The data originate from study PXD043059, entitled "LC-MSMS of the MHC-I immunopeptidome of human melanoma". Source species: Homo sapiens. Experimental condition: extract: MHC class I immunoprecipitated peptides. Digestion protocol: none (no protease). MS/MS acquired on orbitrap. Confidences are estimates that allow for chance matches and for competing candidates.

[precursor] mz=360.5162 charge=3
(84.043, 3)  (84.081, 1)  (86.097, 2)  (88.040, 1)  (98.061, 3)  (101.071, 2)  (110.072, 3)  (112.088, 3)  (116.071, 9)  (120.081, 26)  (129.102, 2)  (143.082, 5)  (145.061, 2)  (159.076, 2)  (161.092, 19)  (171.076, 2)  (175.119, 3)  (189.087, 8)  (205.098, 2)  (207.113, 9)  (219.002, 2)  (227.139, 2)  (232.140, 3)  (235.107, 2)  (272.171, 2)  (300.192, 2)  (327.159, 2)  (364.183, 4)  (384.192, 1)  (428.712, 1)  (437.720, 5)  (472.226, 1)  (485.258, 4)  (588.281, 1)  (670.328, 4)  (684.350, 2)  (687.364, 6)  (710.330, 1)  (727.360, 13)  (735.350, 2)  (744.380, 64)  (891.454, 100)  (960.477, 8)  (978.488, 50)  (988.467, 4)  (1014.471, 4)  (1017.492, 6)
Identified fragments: y8 = 891.454; y7 = 744.380; y9 = 978.488; Imm-F = 120.081; a2 = 161.092; y7-17 = 727.360; SF-28 internal = 207.113; y9-18 = 960.477; b2 = 189.087; y6 = 687.364; y8-17^2+ = 437.720; y4-17 = 485.258; y7-17^2+ = 364.183; y1 = 175.119; Imm-R-17 = 112.088; y2 = 232.140; FG internal = 205.098; Imm-Q = 101.071; SF internal = 235.107; b2-18 = 171.076
Interpretation: TSFGGQNRGR
Certainty: 99%
Calculated monoisotopic mass: 1078.5268 Da
Explained intensity: 83%
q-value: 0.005
From protein: Protein Smaug homolog 1 (SAMD4A, Q9UPU9)
Protein's organism: Homo sapiens
Stretches of unproven order: G5-R8